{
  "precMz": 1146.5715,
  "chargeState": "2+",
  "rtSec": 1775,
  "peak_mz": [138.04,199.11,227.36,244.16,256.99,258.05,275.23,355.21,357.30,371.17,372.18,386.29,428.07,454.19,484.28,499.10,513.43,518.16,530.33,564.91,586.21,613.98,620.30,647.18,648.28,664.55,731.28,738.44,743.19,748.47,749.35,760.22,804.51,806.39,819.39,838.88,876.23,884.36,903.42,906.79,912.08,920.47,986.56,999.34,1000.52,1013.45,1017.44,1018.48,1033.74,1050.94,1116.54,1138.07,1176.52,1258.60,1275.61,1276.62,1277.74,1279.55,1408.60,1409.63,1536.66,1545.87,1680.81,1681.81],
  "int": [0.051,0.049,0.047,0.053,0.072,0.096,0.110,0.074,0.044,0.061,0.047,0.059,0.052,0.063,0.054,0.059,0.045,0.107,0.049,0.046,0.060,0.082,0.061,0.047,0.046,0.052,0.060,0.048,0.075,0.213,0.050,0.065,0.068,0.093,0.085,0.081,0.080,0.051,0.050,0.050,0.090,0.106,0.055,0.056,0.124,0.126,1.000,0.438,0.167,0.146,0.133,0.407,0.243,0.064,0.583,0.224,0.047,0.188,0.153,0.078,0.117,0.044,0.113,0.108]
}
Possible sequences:
#1 ILQDAAGSKEYVPTATENEQK [99%]
Modified residues: none
Intensity explained: 70%
Backbone bonds with an ion: 16 of 20
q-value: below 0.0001
From protein: ecdysoneless Cell cycle regulator S homeolog isoform X1 (ecd.S, A0A1L8FF12)
Position in protein: 424-444
Fragment assignments: 275.23 [y2], 518.16 [y4], 647.18 [y5], 748.47 [y6], 819.39 [y7], 920.47 [y8], 1017.44 [y9], 1116.54 [y10], 1279.55 [y11], 1408.60 [y12], 1536.66 [y13], 1680.81 [y15], 876.23 [y16++], 912.08 [y17++], 1033.74 [y19++], 355.21 [b3], 884.36 [b9], 1013.45 [b10], 1176.52 [b11], 1275.61 [b12], 258.05 [y2-NH3], 386.29 [y3-H2O], 731.28 [y6-NH3], 999.34 [y9-H2O], 738.44 [b8-H2O], 1258.60 [b12-NH3], 199.11 [a2], 1000.52 [b19-H2O++ or y9-NH3], 749.35 [y6 iso1], 1018.48 [y9 iso1], 1276.62 [b12 iso1], 1409.63 [y12 iso1], 1681.81 [y15 iso1]

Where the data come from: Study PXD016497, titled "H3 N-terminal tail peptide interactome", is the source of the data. The sample comes from Xenopus laevis. Sample conditions: material: egg extract; extract: biotinylated H3.3 N-terminal tail peptide pull-down, streptavidin beads. Digestion was done with trypsin. Acquired on Orbitrap Fusion with HCD. Fragment m/z values are accurate only to about 0.5.